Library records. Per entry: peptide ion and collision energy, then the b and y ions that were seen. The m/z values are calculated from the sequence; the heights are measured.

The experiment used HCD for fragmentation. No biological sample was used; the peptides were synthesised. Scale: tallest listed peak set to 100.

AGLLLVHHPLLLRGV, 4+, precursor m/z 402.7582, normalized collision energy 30
129.066 7 b2
242.150 9 b3
331.209 5 y3
351.219 4 b10+++
355.234 5 b4
380.905 2 y10+++
384.261 15 y7++
418.600 3 y11+++
421.256 1 b8++
444.293 25 y4
452.790 24 y8++
456.294 6 y12+++
512.996 1 y14+++
521.319 26 y9++
557.377 38 y5
570.854 20 y10++
627.396 37 y11++
670.461 12 y6
683.938 28 y12++
704.445 1 b7
767.514 100 y7
841.504 2 b8
904.573 27 y8
1041.632 4 y9

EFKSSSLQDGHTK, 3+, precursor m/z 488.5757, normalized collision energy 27
147.113 6 y1
246.626 9 b4++
248.160 6 y2
277.118 19 b2
343.167 6 y6++
390.200 4 b7++
399.709 6 y7++
442.241 9 y4
486.741 21 y9++
530.257 15 y10++
557.268 43 y5
594.304 100 y11++
608.783 17 b11++
659.307 4 b12++
666.309 9 b6
667.839 9 y12++
685.326 28 y6
779.393 4 b7
798.410 6 y7
972.474 8 y9

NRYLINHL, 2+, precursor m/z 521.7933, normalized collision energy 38
132.102 6 y1
269.161 25 y2
271.151 10 b2
383.204 6 y3
434.215 10 b3
456.246 4 b7++
496.288 2 y4
547.299 33 b4
609.372 2 y5
660.383 33 b5
772.435 1 y6
774.426 100 b6
911.485 3 b7

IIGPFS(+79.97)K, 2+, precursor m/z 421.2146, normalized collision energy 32
147.113 78 y1
227.175 77 b2
284.197 7 b3
314.111 16 y2
381.250 6 b4
558.232 11 y4
615.254 100 y5
728.338 27 y6

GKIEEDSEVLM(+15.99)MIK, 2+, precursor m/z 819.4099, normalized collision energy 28
147.113 38 y1
186.124 100 b2
260.197 25 y2
299.208 50 b3
428.250 25 b4
557.293 12 b5
651.357 25 y5
966.500 38 y8
987.463 25 b9
1081.527 38 y9
1100.547 25 b10
1210.569 62 y10
1339.612 62 y11
1452.696 50 y12

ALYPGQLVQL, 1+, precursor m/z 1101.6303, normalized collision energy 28
260.160 3 y2
348.192 3 b3
359.229 2 y3
445.245 1 b4
472.313 1 y4
502.266 1 b5
600.372 2 y5
630.325 14 b6
743.409 27 b7
754.446 100 y7
842.477 23 b8
917.509 25 y8
970.536 7 b9